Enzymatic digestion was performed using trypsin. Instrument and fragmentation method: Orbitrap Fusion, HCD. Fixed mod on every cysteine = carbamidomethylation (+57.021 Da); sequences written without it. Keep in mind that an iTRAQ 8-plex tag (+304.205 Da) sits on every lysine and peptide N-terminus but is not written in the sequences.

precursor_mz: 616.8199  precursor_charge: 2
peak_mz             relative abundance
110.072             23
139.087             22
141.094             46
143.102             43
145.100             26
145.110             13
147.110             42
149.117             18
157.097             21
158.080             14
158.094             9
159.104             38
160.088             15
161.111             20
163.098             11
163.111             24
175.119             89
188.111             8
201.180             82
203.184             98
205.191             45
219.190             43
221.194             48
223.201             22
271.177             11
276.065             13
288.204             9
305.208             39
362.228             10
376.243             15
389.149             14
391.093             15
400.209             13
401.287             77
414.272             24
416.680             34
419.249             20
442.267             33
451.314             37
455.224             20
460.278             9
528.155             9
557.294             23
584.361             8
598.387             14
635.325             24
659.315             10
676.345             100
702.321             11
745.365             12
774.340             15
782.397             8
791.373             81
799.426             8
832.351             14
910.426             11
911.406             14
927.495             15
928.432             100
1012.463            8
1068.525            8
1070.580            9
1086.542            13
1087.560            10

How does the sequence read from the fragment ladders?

Precursor (2+) at m/z 616.8199: neutral mass 1231.625 Da.

Series: y; read from: C-terminus; start: water plus a proton (19.018):
y1 175.119: +156.101 = R
y2 288.204: +113.085 = L/I
y3 401.287: +113.083 = L/I
y5 676.345: +275.058 = possibly C(+57.02) + D
y6 791.373: +115.028 = D
The gap from the last y ion to the whole peptide (MH+) is 441.26, which corresponds to H with the terminal +304.21

Take a proton (1.007) as the start and read the b series from the N-terminus:
b1 442.267: +441.260 = H with the terminal +304.21
b2 557.294: +115.027 = D
b4 832.351: +275.057 = possibly C(+57.02) + D
Subtracting water and the last b ion from MH+: 382.27 = a gap that this step does not resolve

So far the sequence reads HD<275.057>LLR, with masses in place of the unread parts. L is written for L/I.

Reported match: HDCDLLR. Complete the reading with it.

C[Carbamidomethyl]D weighs 275.058, for the gap of 275.057.
The whole peptide comes to 1231.629 Da, against 1231.625 measured.

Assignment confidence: 0.98
What each peak is: y5 at 676.345, y1 at 175.119, y6 at 791.373, y3 at 401.287, b4++ at 416.680, b1 at 442.267, a1 at 414.272, b2 at 557.294, imm H at 110.072, DCD internal at 391.093, y6-NH3 at 774.340, b4 at 832.351, CDL internal at 389.149, y2-NH3 at 271.177, y5-NH3 at 659.315, y2 at 288.204, y1-NH3 at 158.094